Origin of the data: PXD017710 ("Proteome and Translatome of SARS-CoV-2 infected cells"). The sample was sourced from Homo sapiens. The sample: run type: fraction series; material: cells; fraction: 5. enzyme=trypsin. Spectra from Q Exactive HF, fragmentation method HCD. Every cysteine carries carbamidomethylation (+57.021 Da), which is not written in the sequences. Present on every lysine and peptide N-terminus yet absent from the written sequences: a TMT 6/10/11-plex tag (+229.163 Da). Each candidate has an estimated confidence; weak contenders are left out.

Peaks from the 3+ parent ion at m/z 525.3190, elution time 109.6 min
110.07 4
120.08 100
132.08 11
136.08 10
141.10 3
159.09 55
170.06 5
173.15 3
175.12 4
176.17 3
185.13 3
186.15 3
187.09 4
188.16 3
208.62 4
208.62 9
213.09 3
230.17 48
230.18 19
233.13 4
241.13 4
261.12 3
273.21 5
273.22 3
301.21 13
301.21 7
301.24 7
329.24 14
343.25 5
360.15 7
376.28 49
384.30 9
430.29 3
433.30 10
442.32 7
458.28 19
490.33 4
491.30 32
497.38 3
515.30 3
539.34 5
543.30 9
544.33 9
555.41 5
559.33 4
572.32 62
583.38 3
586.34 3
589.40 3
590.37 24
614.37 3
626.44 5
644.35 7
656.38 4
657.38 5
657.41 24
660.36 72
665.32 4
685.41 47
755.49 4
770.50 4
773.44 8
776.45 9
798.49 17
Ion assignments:
159.09: W immonium
230.17: tag ion
301.24: a1
329.24: b1
376.28: y1
430.29: a2
458.28: b2
491.30: y2
544.33: a3
572.32: b3
590.37: y3
657.41: a4
685.41: b4
770.50: a5
776.45: y4
798.49: b5
First choice: VENLLWVDK
ID confidence: secure, 99%
Next best: none found
Molecular formula: C68[13C]8H122N14[15N]2O19 | Calculated monoisotopic mass: 1572.9281 Da | Error: +4.5 ppm | Species: Homo sapiens | Precursor neutral mass: 1572.935 Da